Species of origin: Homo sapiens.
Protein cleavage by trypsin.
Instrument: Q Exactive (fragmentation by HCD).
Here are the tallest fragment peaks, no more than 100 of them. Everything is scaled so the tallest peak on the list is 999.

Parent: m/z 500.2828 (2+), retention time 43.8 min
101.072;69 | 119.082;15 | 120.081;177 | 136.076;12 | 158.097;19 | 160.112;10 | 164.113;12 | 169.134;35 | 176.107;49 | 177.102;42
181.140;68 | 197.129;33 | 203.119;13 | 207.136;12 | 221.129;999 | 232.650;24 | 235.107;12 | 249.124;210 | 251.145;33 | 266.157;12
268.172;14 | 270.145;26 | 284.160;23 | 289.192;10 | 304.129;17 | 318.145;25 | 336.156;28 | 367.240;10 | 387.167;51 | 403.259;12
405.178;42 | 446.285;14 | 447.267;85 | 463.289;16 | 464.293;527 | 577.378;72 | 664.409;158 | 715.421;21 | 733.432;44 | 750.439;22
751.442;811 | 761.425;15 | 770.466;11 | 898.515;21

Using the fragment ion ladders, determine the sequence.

Precursor record: m/z 500.2828 | charge 2+ | neutral mass 998.551 Da.

y ladder, read from the C-terminal end, beginning with water plus a proton (19.018):
y1 181.140: +162.122 = R(+6.02)
y2 268.172: +87.032 = S
y3 367.240: +99.068 = V
y4 464.293: +97.053 = P
y5 577.378: +113.085 = L/I
y6 664.409: +87.031 = S
y7 751.442: +87.033 = S
y8 898.515: +147.073 = F
From the final y ion to the whole peptide (MH+): 101.04 = T

We read the b series from the N-terminus, starting from a proton (1.007):
b2 249.124: +248.117 = a mass that would fit F + T
b3 336.156: +87.032 = S

The matched peptide is TFSSIPVSR(+6.02), calculated mass 998.549 Da. The mass differences alone cannot distinguish L from I.

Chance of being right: 99%
Peak identities: y1 (181.140) | y2 (268.172) | y3 (367.240) | y4 (464.293) | y4++ (232.650) | y5 (577.378) | y5++ (289.192) | y6 (664.409) | y7 (751.442) | y8 (898.515) | b2 (249.124) | b3 (336.156) | y1-NH3 (164.113) | y2-NH3 (251.145) | y4-H2O (446.285) | y4-NH3 (447.267) | y7-H2O (733.432) | b3-H2O (318.145) | b4-H2O (405.178) | a2 (221.129) | PV-CO internal (169.134) | PV internal (197.129) | FS internal (235.107) | PVS internal (284.160) | imm. F (120.081)